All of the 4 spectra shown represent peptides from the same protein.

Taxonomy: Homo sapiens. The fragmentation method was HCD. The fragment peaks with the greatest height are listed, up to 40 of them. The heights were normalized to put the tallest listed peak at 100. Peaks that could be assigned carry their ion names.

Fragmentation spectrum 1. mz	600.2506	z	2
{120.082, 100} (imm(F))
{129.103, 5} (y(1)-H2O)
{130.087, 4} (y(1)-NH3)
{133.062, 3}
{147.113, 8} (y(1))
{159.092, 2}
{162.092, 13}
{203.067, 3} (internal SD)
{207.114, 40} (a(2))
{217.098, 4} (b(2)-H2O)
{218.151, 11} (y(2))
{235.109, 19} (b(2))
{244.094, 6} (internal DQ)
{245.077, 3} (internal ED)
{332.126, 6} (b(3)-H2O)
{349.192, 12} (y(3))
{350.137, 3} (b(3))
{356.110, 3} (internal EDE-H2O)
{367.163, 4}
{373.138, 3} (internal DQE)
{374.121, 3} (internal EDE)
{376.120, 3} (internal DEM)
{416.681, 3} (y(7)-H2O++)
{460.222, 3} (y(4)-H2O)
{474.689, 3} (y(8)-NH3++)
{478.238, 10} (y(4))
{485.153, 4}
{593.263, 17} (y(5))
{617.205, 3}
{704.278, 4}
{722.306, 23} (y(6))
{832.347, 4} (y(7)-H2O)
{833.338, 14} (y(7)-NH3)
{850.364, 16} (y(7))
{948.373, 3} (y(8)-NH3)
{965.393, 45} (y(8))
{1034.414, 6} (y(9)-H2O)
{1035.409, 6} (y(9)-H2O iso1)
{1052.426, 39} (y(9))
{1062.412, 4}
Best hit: FSDQEDEMAK - 0.99

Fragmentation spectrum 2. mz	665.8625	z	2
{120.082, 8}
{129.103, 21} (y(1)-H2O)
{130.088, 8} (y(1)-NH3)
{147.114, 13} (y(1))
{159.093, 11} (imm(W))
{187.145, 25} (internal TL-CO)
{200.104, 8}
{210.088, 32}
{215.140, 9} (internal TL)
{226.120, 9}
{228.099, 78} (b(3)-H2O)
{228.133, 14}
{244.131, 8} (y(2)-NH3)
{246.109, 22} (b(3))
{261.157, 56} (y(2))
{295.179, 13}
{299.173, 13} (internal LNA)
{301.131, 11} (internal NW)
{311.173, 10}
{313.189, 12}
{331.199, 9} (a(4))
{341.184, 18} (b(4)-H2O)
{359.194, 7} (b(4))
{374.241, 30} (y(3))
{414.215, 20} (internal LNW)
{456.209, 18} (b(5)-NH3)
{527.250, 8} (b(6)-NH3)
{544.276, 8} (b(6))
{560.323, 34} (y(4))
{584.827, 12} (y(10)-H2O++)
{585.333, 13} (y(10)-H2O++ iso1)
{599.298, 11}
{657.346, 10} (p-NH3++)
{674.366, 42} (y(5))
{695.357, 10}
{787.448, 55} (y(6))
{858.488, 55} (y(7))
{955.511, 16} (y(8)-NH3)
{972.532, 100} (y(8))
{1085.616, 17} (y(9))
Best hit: GSTLNALNWLNK - 0.99

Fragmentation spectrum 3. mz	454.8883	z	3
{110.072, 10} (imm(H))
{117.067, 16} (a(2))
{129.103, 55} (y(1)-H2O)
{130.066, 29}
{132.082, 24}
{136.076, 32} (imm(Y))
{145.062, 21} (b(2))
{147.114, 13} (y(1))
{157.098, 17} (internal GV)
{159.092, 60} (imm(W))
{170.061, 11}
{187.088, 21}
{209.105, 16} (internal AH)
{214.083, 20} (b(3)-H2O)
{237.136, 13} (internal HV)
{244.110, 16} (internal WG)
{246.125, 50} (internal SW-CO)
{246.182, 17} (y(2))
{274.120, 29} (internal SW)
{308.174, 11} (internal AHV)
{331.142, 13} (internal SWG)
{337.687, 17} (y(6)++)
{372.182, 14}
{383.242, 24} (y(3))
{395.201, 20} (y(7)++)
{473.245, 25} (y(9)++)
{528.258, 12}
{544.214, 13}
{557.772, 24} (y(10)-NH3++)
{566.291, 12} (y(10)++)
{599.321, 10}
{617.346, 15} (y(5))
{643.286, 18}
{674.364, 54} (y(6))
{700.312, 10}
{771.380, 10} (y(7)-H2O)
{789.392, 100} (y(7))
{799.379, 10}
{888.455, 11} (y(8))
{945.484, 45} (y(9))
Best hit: GSSWGVDGYAHVK - 0.99

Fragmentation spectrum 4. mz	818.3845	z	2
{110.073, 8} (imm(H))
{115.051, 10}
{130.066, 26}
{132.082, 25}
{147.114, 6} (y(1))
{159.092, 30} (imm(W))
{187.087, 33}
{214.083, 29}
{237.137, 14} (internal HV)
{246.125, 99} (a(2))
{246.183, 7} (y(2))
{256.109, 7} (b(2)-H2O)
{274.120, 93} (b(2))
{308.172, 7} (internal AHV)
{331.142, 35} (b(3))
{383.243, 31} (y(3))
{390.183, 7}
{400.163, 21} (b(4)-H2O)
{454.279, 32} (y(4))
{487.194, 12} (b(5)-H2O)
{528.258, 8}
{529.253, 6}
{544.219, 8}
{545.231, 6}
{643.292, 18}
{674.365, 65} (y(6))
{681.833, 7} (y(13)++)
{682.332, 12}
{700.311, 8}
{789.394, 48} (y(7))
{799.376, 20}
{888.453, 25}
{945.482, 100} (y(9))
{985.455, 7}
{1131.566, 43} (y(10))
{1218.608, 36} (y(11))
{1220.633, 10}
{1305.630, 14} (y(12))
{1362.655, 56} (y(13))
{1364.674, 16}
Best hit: SWGSSWGVDGYAHVK - 0.99

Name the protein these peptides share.
Cathepsin O (CTSO, P43234).

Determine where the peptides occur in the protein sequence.
GSTLNALNWLNK (173-184), FSDQEDEMAK (224-233), SWGSSWGVDGYAHVK (290-304), GSSWGVDGYAHVK (292-304).

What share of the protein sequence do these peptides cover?
The protein has 321 residues and they cover 37 of them (12%).